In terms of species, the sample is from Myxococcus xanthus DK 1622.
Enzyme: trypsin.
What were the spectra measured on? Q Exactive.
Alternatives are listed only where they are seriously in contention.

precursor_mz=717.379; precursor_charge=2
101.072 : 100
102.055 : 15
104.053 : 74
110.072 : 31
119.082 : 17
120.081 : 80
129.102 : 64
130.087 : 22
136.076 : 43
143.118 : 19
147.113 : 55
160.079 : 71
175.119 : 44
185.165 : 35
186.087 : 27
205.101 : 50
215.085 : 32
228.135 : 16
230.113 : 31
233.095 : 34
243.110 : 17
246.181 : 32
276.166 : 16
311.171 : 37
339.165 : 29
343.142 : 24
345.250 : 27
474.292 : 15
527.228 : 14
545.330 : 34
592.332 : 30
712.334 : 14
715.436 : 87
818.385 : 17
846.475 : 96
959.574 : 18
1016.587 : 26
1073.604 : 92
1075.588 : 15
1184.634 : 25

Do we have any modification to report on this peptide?
Negative.

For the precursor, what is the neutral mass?
Mass (neutral) 1432.743 Da, computed as (m/z − 1.00728) × 2.

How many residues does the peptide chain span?
Number of residues: 14.

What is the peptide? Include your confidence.
MTQGGIMGLAEVVK
Chance of being right: 99%

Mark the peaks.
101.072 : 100 [Imm-Q]
102.055 : 15 [Imm-E]
104.053 : 74 [Imm-M]
110.072 : 31 [unassigned]
119.082 : 17 [unassigned]
120.081 : 80 [unassigned]
129.102 : 64 [y1-H2O+]
130.087 : 22 [y1-NH3+]
136.076 : 43 [unassigned]
143.118 : 19 [unassigned]
147.113 : 55 [y1+]
160.079 : 71 [unassigned]
175.119 : 44 [unassigned]
185.165 : 35 [unassigned]
186.087 : 27 [int QG]
205.101 : 50 [a2+]
215.085 : 32 [b2-H2O+]
228.135 : 16 [int GGI]
230.113 : 31 [int TQ]
233.095 : 34 [b2+]
243.110 : 17 [int QGG]
246.181 : 32 [y2+]
276.166 : 16 [unassigned]
311.171 : 37 [unassigned]
339.165 : 29 [unassigned]
343.142 : 24 [b3-H2O+]
345.250 : 27 [y3+]
474.292 : 15 [y4+]
527.228 : 14 [unassigned]
545.330 : 34 [y5+]
592.332 : 30 [y12-H2O++]
712.334 : 14 [unassigned]
715.436 : 87 [y7+]
818.385 : 17 [unassigned]
846.475 : 96 [y8+]
959.574 : 18 [unassigned]
1016.587 : 26 [y10+]
1073.604 : 92 [y11+]
1075.588 : 15 [unassigned]
1184.634 : 25 [y12-NH3+]

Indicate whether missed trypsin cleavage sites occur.
No missed sites.

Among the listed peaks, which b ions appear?
b2.

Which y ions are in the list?
y1, y2, y3, y4, y5, y7, y8, y10 and y11.

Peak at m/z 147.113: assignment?
The peak at m/z 147.113 is y1+: the last residue (K), charge 1+.